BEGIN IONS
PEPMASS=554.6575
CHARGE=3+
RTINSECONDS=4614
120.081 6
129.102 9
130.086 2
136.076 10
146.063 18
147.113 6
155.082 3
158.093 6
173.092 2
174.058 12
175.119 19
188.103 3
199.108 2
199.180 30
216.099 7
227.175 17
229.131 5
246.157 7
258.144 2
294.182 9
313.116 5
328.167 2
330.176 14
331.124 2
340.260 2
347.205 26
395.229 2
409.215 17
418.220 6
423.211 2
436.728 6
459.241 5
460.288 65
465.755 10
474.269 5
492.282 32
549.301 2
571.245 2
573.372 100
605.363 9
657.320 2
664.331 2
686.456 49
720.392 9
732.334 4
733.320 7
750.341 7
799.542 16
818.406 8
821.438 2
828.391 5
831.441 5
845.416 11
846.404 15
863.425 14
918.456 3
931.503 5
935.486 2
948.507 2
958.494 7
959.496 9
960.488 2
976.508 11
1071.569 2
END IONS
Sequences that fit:
* QADKYSGILILITAR - 0.99
Elemental formula: C75H128N20O22
Explained intensity: 65%
Bonds covered: 8 of 14
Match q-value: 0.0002
Residues the ladder does not order: Q1-G7
Peak labels: 136.076 = immonium Y, 155.082 = int TA-H2O, 158.093 = y1-NH3, 173.092 = int TA, 175.119 = y1, 199.180 = int IL-CO, 227.175 = int IL, 229.131 = y2-NH3, 246.157 = y2, 258.144 = int SGI, 330.176 = y3-NH3, 340.260 = int ILI, 347.205 = y3, 423.211 = b8-H2O 2+, 460.288 = y4, 573.372 = y5, 686.456 = y6, 732.334 = b7-H2O, 733.320 = b7-NH3, 750.341 = b7, 799.542 = y7, 845.416 = b8-H2O, 846.404 = b8-NH3, 863.425 = b8, 958.494 = b9-H2O, 976.508 = b9

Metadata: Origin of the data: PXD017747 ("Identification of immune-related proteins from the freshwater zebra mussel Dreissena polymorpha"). The origin of the sample is Dreissena polymorpha. The peptides result from digestion with trypsin. Spectra from Q Exactive HF.